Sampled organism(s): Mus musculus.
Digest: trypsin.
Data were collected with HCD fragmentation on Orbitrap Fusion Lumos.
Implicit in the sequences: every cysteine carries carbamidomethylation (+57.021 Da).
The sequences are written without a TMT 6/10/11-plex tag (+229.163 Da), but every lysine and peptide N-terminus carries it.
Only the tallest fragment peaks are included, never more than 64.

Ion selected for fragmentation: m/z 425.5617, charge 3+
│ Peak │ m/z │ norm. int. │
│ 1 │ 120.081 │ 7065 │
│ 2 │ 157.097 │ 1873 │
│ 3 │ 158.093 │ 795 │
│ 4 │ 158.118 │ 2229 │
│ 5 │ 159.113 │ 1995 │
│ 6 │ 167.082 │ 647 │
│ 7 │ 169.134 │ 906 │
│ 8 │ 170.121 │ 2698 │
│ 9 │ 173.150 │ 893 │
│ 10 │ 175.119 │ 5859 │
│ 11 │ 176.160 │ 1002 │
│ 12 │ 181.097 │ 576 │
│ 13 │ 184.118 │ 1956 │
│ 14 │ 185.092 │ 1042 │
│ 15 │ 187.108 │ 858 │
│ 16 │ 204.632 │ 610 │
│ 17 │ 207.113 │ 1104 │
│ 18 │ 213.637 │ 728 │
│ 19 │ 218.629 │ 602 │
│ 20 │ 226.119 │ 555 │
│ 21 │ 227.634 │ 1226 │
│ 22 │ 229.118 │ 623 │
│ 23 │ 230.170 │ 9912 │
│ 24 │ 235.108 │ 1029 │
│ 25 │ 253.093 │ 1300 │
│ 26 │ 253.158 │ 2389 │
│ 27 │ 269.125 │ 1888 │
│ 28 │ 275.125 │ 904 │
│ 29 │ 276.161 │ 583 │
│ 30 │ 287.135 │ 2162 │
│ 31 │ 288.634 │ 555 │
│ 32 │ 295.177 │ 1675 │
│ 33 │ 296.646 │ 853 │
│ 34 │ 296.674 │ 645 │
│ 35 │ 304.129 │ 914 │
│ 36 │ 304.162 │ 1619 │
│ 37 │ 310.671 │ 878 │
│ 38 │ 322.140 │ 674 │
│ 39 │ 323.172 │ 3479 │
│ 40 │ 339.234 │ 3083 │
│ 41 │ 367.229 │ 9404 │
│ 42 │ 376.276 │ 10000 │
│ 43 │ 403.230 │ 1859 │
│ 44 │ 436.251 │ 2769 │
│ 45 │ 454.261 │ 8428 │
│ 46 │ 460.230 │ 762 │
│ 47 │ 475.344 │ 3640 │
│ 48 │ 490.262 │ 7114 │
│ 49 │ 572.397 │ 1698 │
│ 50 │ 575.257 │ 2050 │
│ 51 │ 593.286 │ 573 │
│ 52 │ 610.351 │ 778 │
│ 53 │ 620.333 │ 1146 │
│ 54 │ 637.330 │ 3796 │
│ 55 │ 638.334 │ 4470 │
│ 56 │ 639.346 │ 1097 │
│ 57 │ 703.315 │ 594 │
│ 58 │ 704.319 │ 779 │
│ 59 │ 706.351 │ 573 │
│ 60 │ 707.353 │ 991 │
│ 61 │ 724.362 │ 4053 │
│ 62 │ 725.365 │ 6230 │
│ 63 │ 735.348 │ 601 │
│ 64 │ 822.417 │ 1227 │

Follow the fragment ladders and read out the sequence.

The neutral mass of the precursor (m/z 425.5617, 3+) is 1273.663 Da.

The y ions, taken from the C-terminus, build up from water plus a proton (19.018):
y1 175.119: +156.101 = R
y2 304.162: +129.043 = E
y3 403.230: +99.068 = V
y4 490.262: +87.032 = S
y5 637.330: +147.068 = F
y6 724.362: +87.032 = S
MH+ minus the last y ion: 550.31 = a gap (residues unknown)

The b-ion series, read from the N-terminus, with a start of 1.007 (one proton):
b1 367.229: +366.222 = H with the terminal +229.16
b2 454.261: +87.032 = S

Between the cleavages of b 454.261 and y 724.362, by the precursor mass: 97.05 = P

We match the spectrum to HSPSFSVER, calculated mass 1273.662 Da.

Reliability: 0.99
Peak assignments:
y1	175.119
y2	304.162
y3	403.230
y4	490.262
y5	637.330
y6	724.362
b1	367.229
b1 2+	184.118
b2	454.261
b2 2+	227.634
b3 2+	276.161
y1-NH3	158.093
y2-NH3	287.135
y6-H2O	706.351
b2-H2O	436.251
b2-H2O 2+	218.629
b4-H2O	620.333
b4-H2O 2+	310.671
a1	339.234
int. SP-CO	157.097
int. SV-CO	159.113
int. SP-H2O	167.082
int. SP	185.092
int. SV	187.108
int. SF-CO	207.113
int. VE	229.118
int. SF	235.108
int. SFS-H2O	304.129
int. SFS	322.140
imm(F)	120.081
intact tag	230.170